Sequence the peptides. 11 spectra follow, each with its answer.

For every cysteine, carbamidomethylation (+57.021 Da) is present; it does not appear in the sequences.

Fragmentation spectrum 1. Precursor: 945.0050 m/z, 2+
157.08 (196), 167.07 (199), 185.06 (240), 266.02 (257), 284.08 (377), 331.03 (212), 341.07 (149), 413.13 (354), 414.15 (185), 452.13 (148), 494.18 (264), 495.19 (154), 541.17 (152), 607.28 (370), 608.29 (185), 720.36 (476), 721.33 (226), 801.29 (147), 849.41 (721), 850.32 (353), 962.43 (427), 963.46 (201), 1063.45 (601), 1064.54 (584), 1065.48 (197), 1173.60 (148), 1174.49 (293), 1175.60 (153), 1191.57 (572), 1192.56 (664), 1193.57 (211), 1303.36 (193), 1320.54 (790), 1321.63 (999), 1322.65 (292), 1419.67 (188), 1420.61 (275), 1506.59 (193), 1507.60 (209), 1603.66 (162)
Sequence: VGEPSVEQTIEILYGVR, confident
Elemental formula: C84H137N21O28
Theoretical neutral mass: 1887.9942 Da
Source protein: ATPase AAA-2 (Tery_3380, Q10Z43)
Residues whose order the peaks leave open: V1-G2, G15-R17
What each peak is: 331.03 y3, 494.18 y4, 607.28 y5, 720.36 y6, 849.41 y7, 962.43 y8, 1063.45 y9, 1191.57 y10, 1320.54 y11, 1419.67 y12, 1506.59 y13, 1603.66 y14, 157.08 b2, 1173.60 y10-H2O, 1174.49 y10-NH3, 452.13 b5-H2O, 541.17 a6, 608.29 y5 M+1, 721.33 y6 M+1, 850.32 y7 M+1, 963.46 y8 M+1, 1175.60 y10-NH3 M+1, 1507.60 y13 M+1

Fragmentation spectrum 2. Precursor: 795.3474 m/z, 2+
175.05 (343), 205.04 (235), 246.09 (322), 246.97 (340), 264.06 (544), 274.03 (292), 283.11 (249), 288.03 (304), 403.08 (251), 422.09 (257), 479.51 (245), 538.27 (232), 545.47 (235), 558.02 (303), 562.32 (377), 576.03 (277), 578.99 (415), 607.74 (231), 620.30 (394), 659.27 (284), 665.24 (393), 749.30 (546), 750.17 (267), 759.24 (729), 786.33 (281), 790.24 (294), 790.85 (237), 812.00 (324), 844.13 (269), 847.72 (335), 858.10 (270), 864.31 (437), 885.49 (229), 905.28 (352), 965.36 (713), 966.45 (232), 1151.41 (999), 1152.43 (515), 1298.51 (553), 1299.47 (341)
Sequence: QYFGETDETVNMR, confident
Elemental formula: C67H100N18O25S
Theoretical neutral mass: 1588.6828 Da
Source protein: Triosephosphate isomerase (tpiA, Q115Y7)
Residues whose order the peaks leave open: Q1-Y2, G4-E5, T9-M12
What each peak is: 175.05 y1, 620.30 y5, 749.30 y6, 864.31 y7, 965.36 y8, 1151.41 y10, 1298.51 y11, 288.03 y2-H2O, 403.08 y3-NH3, 274.03 b2-H2O, 422.09 b3-NH3, 264.06 a2, 786.33 precursor-H2O^2, 750.17 y6 M+1, 966.45 y8 M+1, 1152.43 y10 M+1, 1299.47 y11 M+1

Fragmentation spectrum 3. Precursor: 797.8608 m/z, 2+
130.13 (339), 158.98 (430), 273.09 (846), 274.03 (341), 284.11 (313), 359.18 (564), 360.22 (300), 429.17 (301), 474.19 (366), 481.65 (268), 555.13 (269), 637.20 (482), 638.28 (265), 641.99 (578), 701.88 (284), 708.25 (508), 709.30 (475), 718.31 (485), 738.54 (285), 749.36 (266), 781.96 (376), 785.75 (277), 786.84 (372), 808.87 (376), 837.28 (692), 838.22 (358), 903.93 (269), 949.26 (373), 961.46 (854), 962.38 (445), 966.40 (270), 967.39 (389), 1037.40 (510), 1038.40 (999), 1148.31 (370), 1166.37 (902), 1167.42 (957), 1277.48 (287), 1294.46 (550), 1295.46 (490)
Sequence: NWQEAEEAYDLAR, confident
Elemental formula: C69H99N19O25
Theoretical neutral mass: 1593.7059 Da
Source protein: Cyanophycin synthetase (Tery_1965, Q113V7)
Residues whose order the peaks leave open: N1-W2, L11-R13
What each peak is: 359.18 y3, 474.19 y4, 637.20 y5, 708.25 y6, 837.28 y7, 966.40 y8, 1037.40 y9, 1166.37 y10, 1294.46 y11, 429.17 b3, 1277.48 y11-NH3, 273.09 a2, 158.98 immonium W, 638.28 y5 M+1, 838.22 y7 M+1, 1295.46 y11 M+1

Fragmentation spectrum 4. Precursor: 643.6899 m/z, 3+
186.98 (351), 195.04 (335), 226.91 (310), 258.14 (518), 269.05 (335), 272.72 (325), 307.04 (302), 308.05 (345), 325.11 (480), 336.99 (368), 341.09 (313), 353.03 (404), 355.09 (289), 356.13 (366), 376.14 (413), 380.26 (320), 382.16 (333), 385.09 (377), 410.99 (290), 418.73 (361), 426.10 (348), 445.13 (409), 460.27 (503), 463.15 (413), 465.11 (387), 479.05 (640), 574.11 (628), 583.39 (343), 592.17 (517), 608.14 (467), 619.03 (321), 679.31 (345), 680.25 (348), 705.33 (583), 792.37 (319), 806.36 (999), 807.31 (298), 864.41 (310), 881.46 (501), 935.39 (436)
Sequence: NPLTALSLALETLESTQK, confident
Elemental formula: C84H145N21O30
Theoretical neutral mass: 1928.0466 Da
Source protein: Adaptive-response sensory-kinase SasA (sasA, Q10XG2)
Residues whose order the peaks leave open: N1-L3, A5-A9, T16-K18
What each peak is: 376.14 y3, 463.15 y4, 592.17 y5, 705.33 y6, 806.36 y7, 935.39 y8, 325.11 b3, 426.10 b4, 881.46 b9, 679.31 b7-H2O, 792.37 b8-H2O, 807.31 y7 M+1

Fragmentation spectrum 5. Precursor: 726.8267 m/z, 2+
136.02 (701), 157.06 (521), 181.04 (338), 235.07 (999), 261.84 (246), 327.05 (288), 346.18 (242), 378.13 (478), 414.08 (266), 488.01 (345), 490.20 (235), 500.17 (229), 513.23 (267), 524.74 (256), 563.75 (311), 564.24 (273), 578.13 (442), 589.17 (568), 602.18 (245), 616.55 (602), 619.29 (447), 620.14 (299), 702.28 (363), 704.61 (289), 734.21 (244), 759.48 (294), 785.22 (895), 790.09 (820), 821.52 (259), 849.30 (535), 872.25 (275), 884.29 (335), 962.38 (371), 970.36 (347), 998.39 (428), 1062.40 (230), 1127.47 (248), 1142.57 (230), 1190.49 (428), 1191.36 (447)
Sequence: NM[Oxidation]ENVM[Oxidation]IDDAIR, fairly confident
Elemental formula: C57H97N17O23S2
Theoretical neutral mass: 1451.6385 Da
Source protein: cysteine synthase (Tery_4742, Q10VM5)
Residues whose order the peaks leave open: N1-M2, N4-V5, D8-R12
What each peak is: 589.17 y5, 702.28 y6, 849.30 y7, 1062.40 y9, 1191.36 y10, 261.84 b2, 157.06 y1-H2O, 488.01 b4-NH3, 734.21 b6-NH3

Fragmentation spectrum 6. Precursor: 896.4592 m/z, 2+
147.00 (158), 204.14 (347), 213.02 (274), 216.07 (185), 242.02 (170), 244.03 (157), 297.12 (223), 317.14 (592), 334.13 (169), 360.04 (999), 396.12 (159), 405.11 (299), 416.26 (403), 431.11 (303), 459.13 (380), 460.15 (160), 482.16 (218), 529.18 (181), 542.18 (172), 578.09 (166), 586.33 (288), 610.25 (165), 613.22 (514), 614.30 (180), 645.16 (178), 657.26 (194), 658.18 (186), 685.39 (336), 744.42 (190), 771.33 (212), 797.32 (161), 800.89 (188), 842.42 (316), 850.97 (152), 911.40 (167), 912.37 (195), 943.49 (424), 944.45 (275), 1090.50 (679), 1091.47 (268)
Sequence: GWPDM[Oxidation]VFTANAGLVLGK, confident
Elemental formula: C82H126N20O23S
Theoretical neutral mass: 1790.9025 Da
Source protein: ornithine cyclodeaminase (Tery_4659, Q10VU6)
Residues whose order the peaks leave open: G1-W2, P3-V6
What each peak is: 147.00 y1, 204.14 y2, 317.14 y3, 416.26 y4, 529.18 y5, 586.33 y6, 657.26 y7, 771.33 y8, 842.42 y9, 943.49 y10, 1090.50 y11, 244.03 b2, 216.07 a2, 944.45 y10 M+1, 1091.47 y11 M+1

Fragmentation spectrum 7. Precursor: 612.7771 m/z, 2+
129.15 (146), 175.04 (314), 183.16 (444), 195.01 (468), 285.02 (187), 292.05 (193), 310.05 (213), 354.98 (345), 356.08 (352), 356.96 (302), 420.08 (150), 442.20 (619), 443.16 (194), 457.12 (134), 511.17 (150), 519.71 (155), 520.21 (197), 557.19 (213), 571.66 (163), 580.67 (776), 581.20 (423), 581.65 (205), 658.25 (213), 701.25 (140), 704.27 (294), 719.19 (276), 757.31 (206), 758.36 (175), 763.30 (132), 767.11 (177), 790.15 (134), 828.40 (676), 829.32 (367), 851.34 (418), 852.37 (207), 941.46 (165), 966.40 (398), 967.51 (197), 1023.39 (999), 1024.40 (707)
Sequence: HGDFFDAIM[Oxidation]R, fairly confident
Elemental formula: C54H77N15O16S
Theoretical neutral mass: 1223.5393 Da
Source protein: Magnesium-protoporphyrin IX monomethyl ester [oxidative] cyclase (acsF, Q118B4)
Residues whose order the peaks leave open: H1-G2, F5-D6, I8-M9
What each peak is: 175.04 y1, 195.01 b2, 310.05 b3, 457.12 b4, 719.19 b6, 790.15 b7, 292.05 b3-H2O, 701.25 b6-H2O

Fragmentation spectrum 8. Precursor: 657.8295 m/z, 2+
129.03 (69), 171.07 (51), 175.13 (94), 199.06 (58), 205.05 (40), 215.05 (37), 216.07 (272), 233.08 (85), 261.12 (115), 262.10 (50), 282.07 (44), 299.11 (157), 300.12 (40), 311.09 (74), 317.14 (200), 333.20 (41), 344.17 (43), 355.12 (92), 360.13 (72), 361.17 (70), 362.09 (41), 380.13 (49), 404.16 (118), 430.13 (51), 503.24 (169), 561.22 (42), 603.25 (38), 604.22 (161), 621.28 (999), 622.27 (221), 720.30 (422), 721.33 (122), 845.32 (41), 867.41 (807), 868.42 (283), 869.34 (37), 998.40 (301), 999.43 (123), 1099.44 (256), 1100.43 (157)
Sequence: TNTMFVPYVSR, confident
Elemental formula: C59H91N15O17S
Theoretical neutral mass: 1313.6438 Da
Source protein: NAD(P)H-quinone oxidoreductase subunit H (ndhH, Q10VG2)
Residues whose order the peaks leave open: T1-N2, P7-Y8
What each peak is: 175.13 y1, 262.10 y2, 361.17 y3, 621.28 y5, 311.09 y5^2, 720.30 y6, 867.41 y7, 998.40 y8, 1099.44 y9, 216.07 b2, 317.14 b3, 344.17 y3-NH3, 603.25 y5-H2O, 604.22 y5-NH3, 199.06 b2-NH3, 299.11 b3-H2O, 430.13 b4-H2O, 622.27 y5 M+1, 721.33 y6 M+1, 868.42 y7 M+1, 999.43 y8 M+1, 1100.43 y9 M+1

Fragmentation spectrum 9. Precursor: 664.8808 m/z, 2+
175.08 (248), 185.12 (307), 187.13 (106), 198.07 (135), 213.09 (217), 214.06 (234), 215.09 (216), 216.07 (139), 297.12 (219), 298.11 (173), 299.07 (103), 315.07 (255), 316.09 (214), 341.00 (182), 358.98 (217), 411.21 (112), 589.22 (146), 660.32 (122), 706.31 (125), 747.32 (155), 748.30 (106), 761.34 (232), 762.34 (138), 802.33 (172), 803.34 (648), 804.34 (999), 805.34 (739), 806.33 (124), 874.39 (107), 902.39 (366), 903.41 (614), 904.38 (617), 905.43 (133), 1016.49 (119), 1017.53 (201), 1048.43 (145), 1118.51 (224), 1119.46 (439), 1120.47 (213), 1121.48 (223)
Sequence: VNTLVGSALEAVR, fairly confident
Elemental formula: C57H101N17O19
Theoretical neutral mass: 1327.7460 Da
Source protein: Peptidase S8 and S53, subtilisin, kexin, sedolisin (Tery_2362, Q112J2)
Residues whose order the peaks leave open: V1-N2, L4-V5, G6-V12
What each peak is: 175.08 y1, 802.33 y8, 214.06 b2, 315.07 b3, 297.12 b3-H2O, 411.21 b4-NH3

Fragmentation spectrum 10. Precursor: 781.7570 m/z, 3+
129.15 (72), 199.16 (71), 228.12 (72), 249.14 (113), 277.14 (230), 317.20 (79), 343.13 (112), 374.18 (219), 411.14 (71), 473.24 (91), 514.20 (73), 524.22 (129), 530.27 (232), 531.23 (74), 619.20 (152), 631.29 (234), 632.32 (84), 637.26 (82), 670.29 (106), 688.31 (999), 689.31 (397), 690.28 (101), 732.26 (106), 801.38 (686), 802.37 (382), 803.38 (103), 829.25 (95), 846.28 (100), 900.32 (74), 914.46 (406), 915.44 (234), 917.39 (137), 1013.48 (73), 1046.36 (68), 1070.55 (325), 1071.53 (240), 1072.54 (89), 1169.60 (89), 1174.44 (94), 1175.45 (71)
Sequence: FEINDLNAEQVGVIIGTGVGGIK, confident
Elemental formula: C104H171N27O34
Theoretical neutral mass: 2342.2482 Da
Source protein: 3-oxoacyl-[acyl-carrier-protein] synthase 2 (Tery_0451, Q119B4)
Residues whose order the peaks leave open: F1-E2, I3-D5, G21-K23
What each peak is: 317.20 y3, 374.18 y4, 473.24 y5, 530.27 y6, 631.29 y7, 688.31 y8, 801.38 y9, 914.46 y10, 1013.48 y11, 1070.55 y12, 1169.60 y13, 277.14 b2, 619.20 b5, 732.26 b6, 846.28 b7, 917.39 b8, 1046.36 b9, 1174.44 b10, 637.26 b11^2, 129.15 y1-H2O, 670.29 y8-H2O, 829.25 b7-NH3, 900.32 b8-NH3, 531.23 y6 M+1, 632.32 y7 M+1, 689.31 y8 M+1, 802.37 y9 M+1, 915.44 y10 M+1, 1071.53 y12 M+1, 1175.45 b10 M+1

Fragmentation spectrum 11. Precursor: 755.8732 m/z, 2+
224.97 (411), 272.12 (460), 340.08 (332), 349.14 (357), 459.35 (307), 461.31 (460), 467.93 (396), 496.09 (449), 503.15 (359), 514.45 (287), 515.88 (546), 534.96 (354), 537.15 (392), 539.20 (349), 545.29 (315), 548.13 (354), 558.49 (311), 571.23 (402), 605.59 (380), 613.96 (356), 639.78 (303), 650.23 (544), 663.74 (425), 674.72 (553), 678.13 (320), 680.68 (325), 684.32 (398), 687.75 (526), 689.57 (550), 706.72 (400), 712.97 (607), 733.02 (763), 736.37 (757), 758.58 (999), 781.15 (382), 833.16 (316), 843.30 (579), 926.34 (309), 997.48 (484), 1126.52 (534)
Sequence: AAELEANQFSTTTK, confident
Elemental formula: C64H103N17O25
Theoretical neutral mass: 1509.7311 Da
Source protein: Carbohydrate-selective porin OprB (Tery_1234, Q116J0)
Residues whose order the peaks leave open: A1-E3, N7-Q8, S10-T11, T12-K14
What each peak is: 349.14 y3, 537.15 y5, 684.32 y6, 926.34 y8, 997.48 y9, 1126.52 y10, 272.12 b3, 514.45 b5

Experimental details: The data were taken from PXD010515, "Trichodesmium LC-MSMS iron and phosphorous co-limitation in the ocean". The sample comes from Trichodesmium erythraeum IMS101. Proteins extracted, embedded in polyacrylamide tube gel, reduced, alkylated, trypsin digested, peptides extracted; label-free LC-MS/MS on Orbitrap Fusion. Experimental condition: strain: IMS101. The peptides result from digestion with trypsin. The experiment used Orbitrap Fusion as its mass spectrometer. Fragment tolerance: 0.5 m/z.